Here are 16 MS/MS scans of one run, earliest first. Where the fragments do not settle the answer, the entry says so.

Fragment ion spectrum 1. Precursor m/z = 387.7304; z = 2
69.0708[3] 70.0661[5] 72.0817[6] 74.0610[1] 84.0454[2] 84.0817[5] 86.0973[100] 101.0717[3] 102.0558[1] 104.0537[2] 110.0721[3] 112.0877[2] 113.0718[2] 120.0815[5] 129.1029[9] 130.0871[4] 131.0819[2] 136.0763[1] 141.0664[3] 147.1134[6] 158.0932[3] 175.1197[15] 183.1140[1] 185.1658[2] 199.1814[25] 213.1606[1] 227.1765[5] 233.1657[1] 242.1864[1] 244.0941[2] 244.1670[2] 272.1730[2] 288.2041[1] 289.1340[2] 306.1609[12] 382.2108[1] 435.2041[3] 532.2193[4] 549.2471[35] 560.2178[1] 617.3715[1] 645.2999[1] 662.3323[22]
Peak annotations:
74.06,T immonium
86.10,L/I immonium
112.09,R-NH3 immonium
131.08,a2
141.07,b2-H2O
158.09,y1-NH3
175.12,y1
288.20,y2
ID: ASTGLGIR
Match confidence: 0.80

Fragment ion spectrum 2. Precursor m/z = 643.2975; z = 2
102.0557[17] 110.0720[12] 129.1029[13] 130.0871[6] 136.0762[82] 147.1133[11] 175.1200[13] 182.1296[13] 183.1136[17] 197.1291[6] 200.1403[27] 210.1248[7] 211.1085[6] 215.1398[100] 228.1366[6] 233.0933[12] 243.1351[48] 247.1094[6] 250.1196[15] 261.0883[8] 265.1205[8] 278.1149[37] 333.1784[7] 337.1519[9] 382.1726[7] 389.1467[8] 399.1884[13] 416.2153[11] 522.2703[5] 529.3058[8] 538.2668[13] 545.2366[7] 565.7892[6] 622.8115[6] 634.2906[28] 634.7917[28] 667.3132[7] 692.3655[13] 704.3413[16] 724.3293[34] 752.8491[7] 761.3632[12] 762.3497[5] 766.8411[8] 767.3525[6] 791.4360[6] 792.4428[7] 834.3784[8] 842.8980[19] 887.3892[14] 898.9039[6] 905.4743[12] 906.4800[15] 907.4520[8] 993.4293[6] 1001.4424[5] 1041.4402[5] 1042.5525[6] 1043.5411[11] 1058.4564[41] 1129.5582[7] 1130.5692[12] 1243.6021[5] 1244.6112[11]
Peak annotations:
102.06,E immonium
136.08,Y immonium
175.12,y1
200.14,a3
210.12,b3-H2O
228.14,b3
634.29,parent-H2O++
634.79,parent-NH3++
1041.44,y9-NH3
1058.46,y9
ID: GAVYADSGNFER
Match confidence: 0.60

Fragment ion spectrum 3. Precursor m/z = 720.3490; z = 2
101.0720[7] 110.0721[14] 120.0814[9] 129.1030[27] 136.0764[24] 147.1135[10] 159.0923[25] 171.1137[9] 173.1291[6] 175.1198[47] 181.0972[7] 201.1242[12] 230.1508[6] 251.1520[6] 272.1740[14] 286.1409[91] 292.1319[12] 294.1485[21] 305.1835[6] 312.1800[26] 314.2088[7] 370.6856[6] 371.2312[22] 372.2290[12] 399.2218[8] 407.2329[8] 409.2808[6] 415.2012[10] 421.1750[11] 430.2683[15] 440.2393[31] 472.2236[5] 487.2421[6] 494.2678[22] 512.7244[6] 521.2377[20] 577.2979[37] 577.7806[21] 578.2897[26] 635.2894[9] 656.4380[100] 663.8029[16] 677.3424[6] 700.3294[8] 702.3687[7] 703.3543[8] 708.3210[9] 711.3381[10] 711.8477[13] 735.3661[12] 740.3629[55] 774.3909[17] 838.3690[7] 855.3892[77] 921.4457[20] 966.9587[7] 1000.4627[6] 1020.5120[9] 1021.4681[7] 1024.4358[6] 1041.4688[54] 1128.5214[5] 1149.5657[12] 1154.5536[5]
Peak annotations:
101.07,Q immonium
110.07,H immonium
136.08,Y immonium
159.09,W immonium
171.11,b2
175.12,y1
286.14,b3
312.18,y2
370.69,y5++
371.23,a4
399.22,b4
415.20,int DLW
440.24,y3
472.22,int GDLW
512.72,y7-NH3++
521.24,y7++
577.30,y4
577.78,y8++
635.29,y9++
663.80,y10++
700.33,b6
711.34,parent-H2O++
740.36,y5
838.37,y6-NH3
855.39,y6
1000.46,b8
1024.44,y7-NH3
1041.47,y7
1128.52,b9
1154.55,y8
ID: LGDLWDYHQHR
Match confidence: 0.99

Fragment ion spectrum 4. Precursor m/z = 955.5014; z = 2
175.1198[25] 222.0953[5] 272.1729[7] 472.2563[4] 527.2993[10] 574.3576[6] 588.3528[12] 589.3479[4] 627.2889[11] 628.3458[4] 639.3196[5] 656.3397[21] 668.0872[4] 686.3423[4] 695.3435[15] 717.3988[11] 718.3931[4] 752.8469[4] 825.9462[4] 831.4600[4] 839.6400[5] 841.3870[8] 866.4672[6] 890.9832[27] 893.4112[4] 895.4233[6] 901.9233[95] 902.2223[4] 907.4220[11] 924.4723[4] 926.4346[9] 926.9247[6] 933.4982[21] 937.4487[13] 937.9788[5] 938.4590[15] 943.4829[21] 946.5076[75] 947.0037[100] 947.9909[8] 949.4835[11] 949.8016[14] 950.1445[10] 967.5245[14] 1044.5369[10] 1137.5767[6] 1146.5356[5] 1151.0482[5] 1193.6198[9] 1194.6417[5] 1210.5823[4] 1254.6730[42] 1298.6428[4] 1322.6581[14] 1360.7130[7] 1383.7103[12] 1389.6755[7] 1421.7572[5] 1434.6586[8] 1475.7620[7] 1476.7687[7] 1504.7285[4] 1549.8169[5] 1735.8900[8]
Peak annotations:
175.12,y1
472.26,y4-NH3
527.30,b4
588.35,y5
628.35,a5
639.32,b5-NH3
656.34,b5
717.40,y6
866.47,b7
890.98,y15++
943.48,y8
946.51,parent-H2O++
947.00,parent-NH3++
967.52,b8
1044.54,y9
1193.62,b10
1254.67,y11
1322.66,b11
1383.71,y12
1735.89,b15
ID: ELQREPLTPEEVQSVR
Match confidence: 0.90

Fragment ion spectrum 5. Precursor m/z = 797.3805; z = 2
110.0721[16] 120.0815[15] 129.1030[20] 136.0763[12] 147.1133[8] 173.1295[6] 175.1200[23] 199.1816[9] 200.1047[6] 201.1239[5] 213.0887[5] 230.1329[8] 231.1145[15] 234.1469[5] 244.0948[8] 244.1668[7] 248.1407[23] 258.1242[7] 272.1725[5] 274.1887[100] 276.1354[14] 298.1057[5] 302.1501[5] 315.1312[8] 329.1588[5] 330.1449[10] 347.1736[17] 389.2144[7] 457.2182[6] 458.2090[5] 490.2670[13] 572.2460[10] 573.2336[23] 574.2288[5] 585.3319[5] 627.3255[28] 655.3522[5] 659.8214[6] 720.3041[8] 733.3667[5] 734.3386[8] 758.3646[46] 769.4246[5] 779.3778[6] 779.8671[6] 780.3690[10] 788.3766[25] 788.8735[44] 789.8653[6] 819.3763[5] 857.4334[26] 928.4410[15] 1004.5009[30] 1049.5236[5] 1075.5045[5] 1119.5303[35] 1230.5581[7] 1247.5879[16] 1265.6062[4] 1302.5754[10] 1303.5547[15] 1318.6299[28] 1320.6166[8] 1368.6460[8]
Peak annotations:
110.07,H immonium
120.08,F immonium
175.12,y1
200.10,int AQ
244.09,int QD
248.14,a2
258.12,b2-H2O
274.19,y2
276.14,b2
315.13,int AQD
329.16,b3-H2O
330.14,b3-NH3
347.17,b3
389.21,y3
457.22,b4-H2O
458.21,b4-NH3
490.27,y4
572.25,b5-H2O
573.23,b5-NH3
627.33,y5
659.82,y11++
720.30,b6-NH3
758.36,y6
788.38,parent-H2O++
788.87,parent-NH3++
819.38,b7-NH3
857.43,y7
1004.50,y8
1119.53,y9
1230.56,y10-NH3
1247.59,y10
1302.58,b11-H2O
1303.55,b11-NH3
1318.63,y11
ID: QFAQDFVMHTDVR
Match confidence: 0.99

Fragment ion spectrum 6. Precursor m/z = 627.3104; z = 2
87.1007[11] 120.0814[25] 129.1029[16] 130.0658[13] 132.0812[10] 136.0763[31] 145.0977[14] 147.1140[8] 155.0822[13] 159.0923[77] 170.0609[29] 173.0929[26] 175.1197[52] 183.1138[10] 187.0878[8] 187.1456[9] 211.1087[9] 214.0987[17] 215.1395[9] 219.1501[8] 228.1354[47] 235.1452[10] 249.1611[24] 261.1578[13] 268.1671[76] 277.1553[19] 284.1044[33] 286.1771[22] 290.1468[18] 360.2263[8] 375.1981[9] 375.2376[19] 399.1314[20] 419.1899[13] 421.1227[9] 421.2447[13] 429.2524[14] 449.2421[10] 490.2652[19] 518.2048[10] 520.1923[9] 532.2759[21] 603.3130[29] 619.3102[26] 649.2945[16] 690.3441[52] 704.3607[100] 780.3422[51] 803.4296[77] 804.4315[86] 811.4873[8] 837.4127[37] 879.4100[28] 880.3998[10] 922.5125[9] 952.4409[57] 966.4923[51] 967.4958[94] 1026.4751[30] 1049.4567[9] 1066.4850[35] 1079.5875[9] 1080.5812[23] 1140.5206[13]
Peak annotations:
120.08,F immonium
129.10,y1-H2O
147.11,y1
211.11,b2-NH3
228.14,b2
261.16,y2
360.23,y3
375.20,b3
649.29,y5
780.34,y6
879.41,y7
1026.48,y8
1140.52,y9
ID: INFVMC(cam)EVNK
Match confidence: 0.99
Probably mixed in: ATLYVTAIEDR (2+, m/z 626.34): b2 173.09, y1 175.12, b3 286.18, y2 290.15, y3 419.19, b4 449.24, y4 532.28, y5 603.31, y6 704.36, y7 803.43, y8 966.49

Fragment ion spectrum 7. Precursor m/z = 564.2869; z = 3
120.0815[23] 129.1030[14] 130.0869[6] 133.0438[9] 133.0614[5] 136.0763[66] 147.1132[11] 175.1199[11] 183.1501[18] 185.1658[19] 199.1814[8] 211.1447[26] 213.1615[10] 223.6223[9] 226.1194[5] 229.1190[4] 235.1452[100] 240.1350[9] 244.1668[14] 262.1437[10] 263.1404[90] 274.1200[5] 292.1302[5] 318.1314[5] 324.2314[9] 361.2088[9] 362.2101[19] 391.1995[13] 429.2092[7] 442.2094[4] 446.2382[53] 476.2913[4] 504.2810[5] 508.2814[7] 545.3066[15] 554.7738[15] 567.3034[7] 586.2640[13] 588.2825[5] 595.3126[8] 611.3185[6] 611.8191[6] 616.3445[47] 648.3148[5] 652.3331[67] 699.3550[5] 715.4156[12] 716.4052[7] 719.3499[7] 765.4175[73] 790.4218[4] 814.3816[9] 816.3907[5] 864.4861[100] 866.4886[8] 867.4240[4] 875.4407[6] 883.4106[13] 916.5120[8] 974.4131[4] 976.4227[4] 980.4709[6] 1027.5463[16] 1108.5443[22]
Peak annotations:
133.04,C(cam) immonium
175.12,y1
223.62,y4++
429.21,y4-NH3
442.21,b4-H2O
446.24,y4
545.31,y5
588.28,b5
616.34,y6
715.42,y7
816.39,b7
875.44,y8
976.42,b8
ID: MQSLQLDC(cam)VAVPSSR
Match confidence: 0.99

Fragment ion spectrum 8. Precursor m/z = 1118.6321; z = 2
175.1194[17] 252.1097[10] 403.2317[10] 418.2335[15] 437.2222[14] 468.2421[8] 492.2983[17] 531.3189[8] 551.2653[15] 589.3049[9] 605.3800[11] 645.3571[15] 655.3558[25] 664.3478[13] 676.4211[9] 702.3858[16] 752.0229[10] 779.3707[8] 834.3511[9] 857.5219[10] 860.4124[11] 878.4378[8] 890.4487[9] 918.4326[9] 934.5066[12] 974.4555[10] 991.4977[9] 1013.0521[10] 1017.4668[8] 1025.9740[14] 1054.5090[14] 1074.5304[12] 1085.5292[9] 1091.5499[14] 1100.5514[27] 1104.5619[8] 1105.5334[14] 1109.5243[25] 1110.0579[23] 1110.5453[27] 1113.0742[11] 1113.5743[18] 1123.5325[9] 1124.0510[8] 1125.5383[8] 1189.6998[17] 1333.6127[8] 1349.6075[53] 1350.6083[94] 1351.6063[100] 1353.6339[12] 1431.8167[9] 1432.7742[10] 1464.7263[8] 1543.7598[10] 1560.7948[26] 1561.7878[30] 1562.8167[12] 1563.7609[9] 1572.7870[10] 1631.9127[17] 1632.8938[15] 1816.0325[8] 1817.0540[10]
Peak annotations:
175.12,y1
492.30,b5
605.38,b6
676.42,b7
934.51,b9
1189.70,y12
1431.82,y14
1631.91,y16
1816.03,y18
ID: LVHAALAEELGGPVHALAIQAR
Match confidence: 0.90

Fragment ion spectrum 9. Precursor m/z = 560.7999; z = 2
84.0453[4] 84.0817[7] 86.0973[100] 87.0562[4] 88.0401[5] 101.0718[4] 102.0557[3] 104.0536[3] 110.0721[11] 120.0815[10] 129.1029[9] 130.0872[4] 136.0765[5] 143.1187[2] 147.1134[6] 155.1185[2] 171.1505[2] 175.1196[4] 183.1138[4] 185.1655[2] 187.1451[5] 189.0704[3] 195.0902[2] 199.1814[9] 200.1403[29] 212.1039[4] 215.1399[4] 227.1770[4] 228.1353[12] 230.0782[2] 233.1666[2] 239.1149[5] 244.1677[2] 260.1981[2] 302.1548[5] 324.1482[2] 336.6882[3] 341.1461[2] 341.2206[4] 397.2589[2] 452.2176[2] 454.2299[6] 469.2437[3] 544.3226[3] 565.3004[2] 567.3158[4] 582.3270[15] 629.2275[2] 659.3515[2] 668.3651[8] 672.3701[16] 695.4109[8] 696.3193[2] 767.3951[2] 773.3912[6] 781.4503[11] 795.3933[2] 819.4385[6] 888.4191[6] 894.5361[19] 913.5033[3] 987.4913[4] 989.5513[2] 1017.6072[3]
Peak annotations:
84.05,E-H2O immonium
86.10,L/I immonium
102.06,E immonium
104.05,M immonium
120.08,F immonium
175.12,y1
189.07,b2
302.15,b3
336.69,y6++
672.37,y6
819.44,y7
989.55,y9
ID: MGIFPESLAR
Match confidence: 0.98
Probably mixed in: NILLTIGSYK (2+, m/z 561.33): y1 147.11, b2 228.14, b3 341.22, y4 454.23, y5 567.32, y6 668.37, y7 781.45, y8 894.54

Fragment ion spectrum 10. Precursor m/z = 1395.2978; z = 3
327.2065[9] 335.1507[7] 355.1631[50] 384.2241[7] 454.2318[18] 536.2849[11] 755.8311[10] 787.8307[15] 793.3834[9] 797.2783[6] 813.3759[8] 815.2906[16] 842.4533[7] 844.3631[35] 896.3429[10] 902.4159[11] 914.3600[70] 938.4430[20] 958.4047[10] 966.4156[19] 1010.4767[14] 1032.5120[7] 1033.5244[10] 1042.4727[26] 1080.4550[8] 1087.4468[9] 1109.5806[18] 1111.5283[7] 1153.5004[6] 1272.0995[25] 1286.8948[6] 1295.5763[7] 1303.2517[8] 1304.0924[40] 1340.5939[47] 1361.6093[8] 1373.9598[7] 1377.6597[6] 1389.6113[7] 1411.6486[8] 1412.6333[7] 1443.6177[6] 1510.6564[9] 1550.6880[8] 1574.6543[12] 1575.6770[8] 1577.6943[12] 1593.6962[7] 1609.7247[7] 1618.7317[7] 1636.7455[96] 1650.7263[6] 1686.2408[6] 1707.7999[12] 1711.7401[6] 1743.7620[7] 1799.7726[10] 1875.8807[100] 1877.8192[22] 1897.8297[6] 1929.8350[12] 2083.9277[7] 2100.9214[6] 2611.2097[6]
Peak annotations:
327.21,b3
384.22,b4
755.83,y14-CH4SO++
787.83,y14++
902.42,y9-CH4SO
966.42,y9
1010.48,y19-CH4SO++
1042.47,y19++
1080.46,y10
1272.10,y24-CH4SO++
1295.58,y24-NH3++
1304.09,y24++
1361.61,y25++
1373.96,parent-CH4SO+++
1389.61,parent-NH3+++
1443.62,y13
1510.66,y14-CH4SO
1574.65,y14
1577.69,b14
1593.70,y29++
1609.72,b29++
1618.73,y30-CH4SO++
1650.73,y30++
1686.24,y31++
1743.76,y32++
2083.93,y19
2100.92,b19
ID: NVLGWQDANSTEFDPTTSHPVVVDMPEHNPGQM(ox)GGTM(ox)R
Match confidence: 0.90

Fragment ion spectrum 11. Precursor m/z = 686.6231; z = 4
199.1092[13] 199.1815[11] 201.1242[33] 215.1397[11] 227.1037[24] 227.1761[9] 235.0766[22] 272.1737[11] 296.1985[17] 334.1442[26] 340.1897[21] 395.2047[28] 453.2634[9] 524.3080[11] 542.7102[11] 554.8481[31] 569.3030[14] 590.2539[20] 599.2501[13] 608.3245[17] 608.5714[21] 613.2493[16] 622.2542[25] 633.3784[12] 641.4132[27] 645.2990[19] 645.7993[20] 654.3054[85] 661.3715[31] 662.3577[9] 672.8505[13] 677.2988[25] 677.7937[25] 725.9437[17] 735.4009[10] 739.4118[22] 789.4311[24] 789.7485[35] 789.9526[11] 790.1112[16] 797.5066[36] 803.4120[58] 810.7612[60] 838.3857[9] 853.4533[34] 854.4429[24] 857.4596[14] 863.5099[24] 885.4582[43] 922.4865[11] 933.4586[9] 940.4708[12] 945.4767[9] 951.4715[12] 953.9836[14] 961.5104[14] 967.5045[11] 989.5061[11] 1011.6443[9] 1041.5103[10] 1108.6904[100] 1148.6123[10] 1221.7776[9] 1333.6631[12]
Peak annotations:
201.12,b2
296.20,b3-H2O
340.19,int IPE
524.31,int PELLA
608.32,y21++++
608.57,y21++++ iso1
661.37,int PELLAH
735.40,y19+++
739.41,y7-CH4SO
803.41,y7
810.76,y21+++
853.45,y15-CH4SO++
885.46,y15++
940.47,y8
945.48,y16-NH3++
953.98,y16++
989.51,y17++
1041.51,y9
ID: ISIPELLAHPYVQIQTHPVNQM(ox)AK
Match confidence: 0.90

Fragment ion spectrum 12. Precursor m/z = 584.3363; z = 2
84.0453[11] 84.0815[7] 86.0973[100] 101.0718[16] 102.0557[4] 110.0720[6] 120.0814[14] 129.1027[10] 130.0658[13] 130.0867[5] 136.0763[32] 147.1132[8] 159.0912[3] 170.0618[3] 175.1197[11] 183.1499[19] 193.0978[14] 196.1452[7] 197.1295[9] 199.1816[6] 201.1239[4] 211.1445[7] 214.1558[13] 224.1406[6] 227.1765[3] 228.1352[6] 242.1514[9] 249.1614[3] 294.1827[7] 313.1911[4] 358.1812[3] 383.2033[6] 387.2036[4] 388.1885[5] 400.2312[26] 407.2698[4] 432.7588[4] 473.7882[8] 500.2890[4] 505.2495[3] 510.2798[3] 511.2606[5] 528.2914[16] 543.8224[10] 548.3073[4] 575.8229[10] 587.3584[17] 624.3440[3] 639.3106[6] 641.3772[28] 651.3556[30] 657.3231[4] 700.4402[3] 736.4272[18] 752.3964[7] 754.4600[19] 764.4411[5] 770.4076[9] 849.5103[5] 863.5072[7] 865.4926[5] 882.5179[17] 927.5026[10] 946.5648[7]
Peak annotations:
84.05,Q-NH3 immonium
86.10,L/I immonium
101.07,Q immonium
120.08,F immonium
136.08,Y immonium
175.12,y1
500.29,y4-NH3
575.82,parent-NH3++
651.36,b5
752.40,b6
865.49,b7
ID: FLYNLTLQR
Match confidence: 0.45

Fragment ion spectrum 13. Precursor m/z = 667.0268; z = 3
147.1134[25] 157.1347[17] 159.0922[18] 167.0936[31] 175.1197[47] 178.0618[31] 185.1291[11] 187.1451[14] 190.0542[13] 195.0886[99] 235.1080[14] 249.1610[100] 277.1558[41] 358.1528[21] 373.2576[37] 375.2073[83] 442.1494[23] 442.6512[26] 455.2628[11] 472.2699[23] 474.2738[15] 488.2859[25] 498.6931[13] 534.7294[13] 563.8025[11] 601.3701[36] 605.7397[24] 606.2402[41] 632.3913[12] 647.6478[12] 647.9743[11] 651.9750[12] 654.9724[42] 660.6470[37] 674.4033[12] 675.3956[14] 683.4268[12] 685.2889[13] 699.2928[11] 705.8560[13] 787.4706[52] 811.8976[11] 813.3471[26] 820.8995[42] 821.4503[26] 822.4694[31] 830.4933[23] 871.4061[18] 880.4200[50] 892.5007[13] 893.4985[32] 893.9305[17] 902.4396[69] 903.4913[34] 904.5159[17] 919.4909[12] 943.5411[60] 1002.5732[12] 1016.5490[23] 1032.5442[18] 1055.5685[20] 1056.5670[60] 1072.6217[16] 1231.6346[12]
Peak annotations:
147.11,y1
157.13,a2
185.13,b2
455.26,b5
472.27,y8++
563.80,y11-H2O++
943.54,y8
1231.63,y12
ID: ALQAALAESGGSPDVLQMLK
Match confidence: 0.90

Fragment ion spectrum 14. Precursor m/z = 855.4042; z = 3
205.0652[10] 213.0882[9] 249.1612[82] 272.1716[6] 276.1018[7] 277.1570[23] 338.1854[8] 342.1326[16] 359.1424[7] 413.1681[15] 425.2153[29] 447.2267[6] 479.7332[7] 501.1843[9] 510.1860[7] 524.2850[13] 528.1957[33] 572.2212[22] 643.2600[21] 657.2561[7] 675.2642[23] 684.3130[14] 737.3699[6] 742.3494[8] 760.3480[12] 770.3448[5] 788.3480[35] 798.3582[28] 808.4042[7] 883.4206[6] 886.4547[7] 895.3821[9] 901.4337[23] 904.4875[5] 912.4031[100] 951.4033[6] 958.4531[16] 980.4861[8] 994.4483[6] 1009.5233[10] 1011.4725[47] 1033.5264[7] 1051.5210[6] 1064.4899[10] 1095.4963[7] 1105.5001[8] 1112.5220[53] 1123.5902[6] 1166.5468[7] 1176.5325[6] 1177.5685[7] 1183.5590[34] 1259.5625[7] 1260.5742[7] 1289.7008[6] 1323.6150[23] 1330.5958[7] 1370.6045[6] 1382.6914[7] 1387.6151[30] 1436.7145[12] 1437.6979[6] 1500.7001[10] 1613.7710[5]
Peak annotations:
205.07,int GM(ox)
213.09,int PD
249.16,a2
276.10,int GM(ox)A
277.16,b2
338.19,y2
342.13,int PDE
413.17,int PDEA
425.22,y3
447.23,int ADFL
524.29,y4
528.20,int PDEAD
675.26,int PDEADF
684.31,y5
742.35,y13-NH3++
798.36,y6
895.38,y7-NH3
912.40,y7
951.40,b8
994.45,y8-NH3
1011.47,y8
1064.49,b9
1095.50,y9-NH3
1112.52,y9
1177.57,b10
1183.56,y10
1323.62,y12-CH4SO
1330.60,y11
1370.60,y12-NH3
1387.62,y12
1500.70,y13
1613.77,y14
ID: YIPDEADFLLGM(ox)ATVNNC(cam)VSYR
Match confidence: 0.99

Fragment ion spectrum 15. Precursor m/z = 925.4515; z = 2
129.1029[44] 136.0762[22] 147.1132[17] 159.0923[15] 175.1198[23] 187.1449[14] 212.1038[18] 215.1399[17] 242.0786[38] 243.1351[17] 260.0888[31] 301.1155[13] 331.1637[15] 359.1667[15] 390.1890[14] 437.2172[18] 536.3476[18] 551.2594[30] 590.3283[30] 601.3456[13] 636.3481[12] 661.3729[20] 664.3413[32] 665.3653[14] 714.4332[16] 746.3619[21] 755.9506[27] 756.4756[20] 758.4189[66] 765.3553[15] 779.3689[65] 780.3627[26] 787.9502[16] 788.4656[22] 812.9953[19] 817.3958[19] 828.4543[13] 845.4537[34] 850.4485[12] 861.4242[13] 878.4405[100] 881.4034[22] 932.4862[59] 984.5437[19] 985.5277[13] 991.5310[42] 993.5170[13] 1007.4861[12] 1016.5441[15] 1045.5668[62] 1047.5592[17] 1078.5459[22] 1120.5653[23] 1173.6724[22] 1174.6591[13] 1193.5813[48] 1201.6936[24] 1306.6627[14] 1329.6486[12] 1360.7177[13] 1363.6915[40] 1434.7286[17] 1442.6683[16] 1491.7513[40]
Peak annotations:
129.10,y1-H2O
136.08,Y immonium
147.11,y1
242.08,b3-H2O
260.09,b3
536.35,y4
746.36,y13++
828.45,y6
991.53,y7
1078.55,y8
1193.58,y9
1306.66,y10
1363.69,y11
1434.73,y12
1491.75,y13
ID: DSGVGAGIDSYYEYLLK
Match confidence: 0.99

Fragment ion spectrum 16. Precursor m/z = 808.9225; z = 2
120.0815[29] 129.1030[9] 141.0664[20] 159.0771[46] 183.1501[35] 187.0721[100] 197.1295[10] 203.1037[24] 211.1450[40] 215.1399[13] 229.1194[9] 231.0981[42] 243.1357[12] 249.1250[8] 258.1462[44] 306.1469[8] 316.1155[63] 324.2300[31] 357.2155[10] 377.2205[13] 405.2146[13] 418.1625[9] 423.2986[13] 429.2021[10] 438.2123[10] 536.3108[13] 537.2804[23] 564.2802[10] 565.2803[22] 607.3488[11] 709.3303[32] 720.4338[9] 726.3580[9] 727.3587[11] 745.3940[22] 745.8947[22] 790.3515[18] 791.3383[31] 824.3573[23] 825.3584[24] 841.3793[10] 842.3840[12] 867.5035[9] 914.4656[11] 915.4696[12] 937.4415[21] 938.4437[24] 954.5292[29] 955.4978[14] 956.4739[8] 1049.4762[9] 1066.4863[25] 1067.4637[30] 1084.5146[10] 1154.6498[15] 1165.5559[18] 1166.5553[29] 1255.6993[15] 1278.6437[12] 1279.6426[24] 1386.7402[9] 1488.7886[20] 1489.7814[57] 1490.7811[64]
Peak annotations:
120.08,F immonium
129.10,y1-H2O
203.10,a2
231.10,b2
258.15,y2-H2O
536.31,y4
607.35,y5
720.43,y6
867.50,y7
954.53,y8
1154.65,y10
1255.70,y11
1386.74,y12
ID: TEMTSLSFLAFLEK
Match confidence: 0.99

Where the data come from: organism=Homo sapiens. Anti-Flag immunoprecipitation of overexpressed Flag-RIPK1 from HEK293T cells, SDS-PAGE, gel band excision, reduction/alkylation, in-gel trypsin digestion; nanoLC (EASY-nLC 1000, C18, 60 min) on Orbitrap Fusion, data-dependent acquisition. Protease for the digest: trypsin. For these measurements the instrument was Orbitrap Fusion and fragmentation was done by HCD.